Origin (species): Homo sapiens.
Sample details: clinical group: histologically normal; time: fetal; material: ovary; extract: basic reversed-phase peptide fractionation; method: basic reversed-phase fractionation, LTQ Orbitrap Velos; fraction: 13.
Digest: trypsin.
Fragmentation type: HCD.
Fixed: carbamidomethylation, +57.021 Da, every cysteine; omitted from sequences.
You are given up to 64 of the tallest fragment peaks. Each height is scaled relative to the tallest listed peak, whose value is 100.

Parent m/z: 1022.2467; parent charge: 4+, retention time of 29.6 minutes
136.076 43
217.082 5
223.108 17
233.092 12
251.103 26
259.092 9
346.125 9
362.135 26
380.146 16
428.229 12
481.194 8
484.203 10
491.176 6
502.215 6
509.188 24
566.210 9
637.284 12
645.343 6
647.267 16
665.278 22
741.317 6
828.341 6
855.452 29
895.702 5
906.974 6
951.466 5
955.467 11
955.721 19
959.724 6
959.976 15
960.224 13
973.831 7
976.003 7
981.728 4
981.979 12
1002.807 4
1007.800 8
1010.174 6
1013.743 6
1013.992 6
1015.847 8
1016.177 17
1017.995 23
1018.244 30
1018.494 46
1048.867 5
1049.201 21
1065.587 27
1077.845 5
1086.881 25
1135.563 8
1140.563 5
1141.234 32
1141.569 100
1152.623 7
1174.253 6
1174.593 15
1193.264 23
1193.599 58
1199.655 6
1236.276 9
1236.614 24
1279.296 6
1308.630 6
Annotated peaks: Imm-Y (136.08) | internal-SE (217.08) | a2 (223.11) | b2-H2O (233.09) | b2 (251.10) | internal-EE (259.09) | internal-SEE (346.13) | b3-H2O (362.14) | b3 (380.15) | y7^2 (428.23) | a4 (481.19) | b4-H2O (491.18) | b4 (509.19) | b5 (566.21) | a6 (637.28) | y11^2 (645.34) | b6-H2O (647.27) | b6 (665.28) | b7 (828.34) | y7 (855.45) | y15^2 (906.97) | y32^4 (959.72) | y32^4 isotope (959.98) | y32^4 2nd isotope (960.22) | b25^3 (1007.80) | y25^3 (1015.85) | y25^3 isotope (1016.18) | precursor-NH3^4 (1018.00) | precursor-NH3^4 isotope (1018.24) | precursor-NH3^4 2nd isotope (1018.49) | y26^3 (1048.87) | y9 (1065.59) | b27^3 (1077.85) | y27^3 (1086.88) | y28^3 (1141.23) | y28^3 isotope (1141.57) | y10 (1152.62) | y29^3 (1174.25) | y29^3 isotope (1174.59) | y30^3 (1193.26) | y30^3 isotope (1193.60) | y31^3 (1236.28) | y31^3 isotope (1236.61) | y32^3 (1279.30)
Ranking:
- YSEEGVYNVQYSFIKEAEHHCLLHSPIPVNCPIR (confidence 90%)
Error: +0.3 ppm | From protein: Palmitoyl-protein thioesterase ABHD10, mitochondrial (ABHD10, Q9NUJ1)